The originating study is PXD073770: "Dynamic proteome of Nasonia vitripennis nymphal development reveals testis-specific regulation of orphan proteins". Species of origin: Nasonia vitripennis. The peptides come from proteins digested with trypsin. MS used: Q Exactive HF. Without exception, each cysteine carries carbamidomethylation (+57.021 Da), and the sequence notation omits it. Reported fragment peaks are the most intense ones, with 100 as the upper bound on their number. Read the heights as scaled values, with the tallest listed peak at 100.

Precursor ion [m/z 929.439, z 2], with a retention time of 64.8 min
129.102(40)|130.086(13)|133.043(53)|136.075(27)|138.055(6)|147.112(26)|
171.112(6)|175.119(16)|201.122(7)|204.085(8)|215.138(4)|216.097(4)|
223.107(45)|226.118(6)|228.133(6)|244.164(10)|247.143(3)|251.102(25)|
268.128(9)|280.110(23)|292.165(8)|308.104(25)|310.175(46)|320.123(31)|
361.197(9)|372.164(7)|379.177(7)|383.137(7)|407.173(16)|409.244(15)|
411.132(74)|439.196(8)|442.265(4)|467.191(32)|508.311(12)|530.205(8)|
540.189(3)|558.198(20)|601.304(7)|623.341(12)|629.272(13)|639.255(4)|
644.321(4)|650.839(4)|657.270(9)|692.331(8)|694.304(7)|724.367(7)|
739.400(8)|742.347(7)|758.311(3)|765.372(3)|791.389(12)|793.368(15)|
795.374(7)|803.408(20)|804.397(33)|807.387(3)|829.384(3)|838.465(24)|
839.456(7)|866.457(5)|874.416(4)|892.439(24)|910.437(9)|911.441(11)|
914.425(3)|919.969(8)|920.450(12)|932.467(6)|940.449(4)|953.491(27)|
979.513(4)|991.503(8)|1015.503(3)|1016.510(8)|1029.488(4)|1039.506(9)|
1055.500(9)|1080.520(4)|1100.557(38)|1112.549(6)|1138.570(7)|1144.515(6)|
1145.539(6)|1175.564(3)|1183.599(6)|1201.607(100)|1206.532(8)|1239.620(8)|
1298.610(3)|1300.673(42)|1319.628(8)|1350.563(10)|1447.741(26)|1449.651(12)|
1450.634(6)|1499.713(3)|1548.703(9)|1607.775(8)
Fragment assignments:
  147.112 y1
  310.175 y2
  409.244 y3
  508.311 y4
  623.341 y5
  838.465 y7
  953.491 y8
  1100.557 y9
  1201.607 y10
  601.304 y10++
  1300.673 y11
  650.839 y11++
  1447.741 y12
  724.367 y12++
  1607.775 y13
  804.397 y13++
  251.102 b2
  411.132 b3
  558.198 b4
  657.270 b5
  758.311 b6
  1350.563 b11
  1548.703 b13
  129.102 y1-H2O
  130.086 y1-NH3
  292.165 y2-H2O
  1183.599 y10-H2O
  795.374 y13-H2O++
  540.189 b4-H2O
  639.255 b5-H2O
  223.107 a2
  383.137 a3
  530.205 a4
  629.272 a5
  201.122 internal VT
  247.143 internal FV
  280.110 internal CF-CO
  308.104 internal CF
  407.173 internal CFV
  442.265 internal KDVV
  133.043 C(cam) immonium
  136.075 Y immonium
Proposed sequence: SYCFVTFDSKDVVYK [firm, 99%]
Modifications: only the fixed ones; Formula: C86H124N18O26S; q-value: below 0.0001; Protein: RRM domain-containing protein (100119193, A0A7M7H8J1); Precursor neutral mass: 1856.863 Da; Order taken from the database: S1-Y2, S9-K10